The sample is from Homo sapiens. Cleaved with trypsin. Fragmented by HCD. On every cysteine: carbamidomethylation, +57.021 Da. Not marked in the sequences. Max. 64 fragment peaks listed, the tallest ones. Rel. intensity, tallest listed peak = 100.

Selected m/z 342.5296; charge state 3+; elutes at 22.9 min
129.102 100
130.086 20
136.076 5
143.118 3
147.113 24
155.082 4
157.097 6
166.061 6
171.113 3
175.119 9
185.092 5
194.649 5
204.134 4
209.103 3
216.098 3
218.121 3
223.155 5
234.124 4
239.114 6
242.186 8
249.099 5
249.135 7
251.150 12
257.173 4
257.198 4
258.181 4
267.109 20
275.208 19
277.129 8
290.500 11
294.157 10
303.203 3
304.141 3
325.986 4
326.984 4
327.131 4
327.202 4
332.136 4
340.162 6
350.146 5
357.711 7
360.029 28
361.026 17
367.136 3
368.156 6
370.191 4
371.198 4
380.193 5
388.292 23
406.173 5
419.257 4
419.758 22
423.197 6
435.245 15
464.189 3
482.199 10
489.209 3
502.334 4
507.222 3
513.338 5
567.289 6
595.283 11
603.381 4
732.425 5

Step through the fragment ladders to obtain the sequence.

With a charge of 3+, the precursor at m/z 342.5296 amounts to 1024.567 Da as a neutral molecule.

y series, read from the C-terminus, beginning at water plus a proton (19.018):
y1 147.113: +128.095 = K
y2 275.208: +128.095 = K
y3 388.292: +113.084 = L/I
y4 502.334: +114.042 = N
y5 603.381: +101.047 = T
y6 732.425: +129.044 = E
Mass difference, last y ion to MH+: 293.15 = a gap that fits H + R (order open)

Reading the b ions from the N-terminus, with a proton (1.007) as the start:
b? 157.097: +156.090 = a gap that fits R, or G + V (order open)
b? 294.157: +137.060 = H
b? 423.197: +129.040 = E

What the steps support is <gap 156.090>HETNLKK; they leave the rest open. Each L may be isoleucine.

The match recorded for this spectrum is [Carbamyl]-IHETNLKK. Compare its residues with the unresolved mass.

[Carbamyl]-I weighs 156.090, for the gap of 156.090.
Whole peptide: calculated 1024.567 Da, measured 1024.567.

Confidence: confident
Annotation:
147.113,y(1)
275.208,y(2)
388.292,y(3)
194.649,y(3)^2+
502.334,y(4)
603.381,y(5)
732.425,y(6)
435.245,y(7)^2+
290.500,y(7)^3+
157.097,b(1)
294.157,b(2)
423.197,b(3)
130.086,y(1)-NH3
257.198,y(2)-H2O
258.181,y(2)-NH3
357.711,y(6)-H2O^2+
129.102,a(1)
216.098,internal TN
239.114,internal HE-CO
242.186,internal LK
249.099,internal HE-H2O
267.109,internal HE
350.146,internal HET-H2O
368.156,internal HET
482.199,internal HETN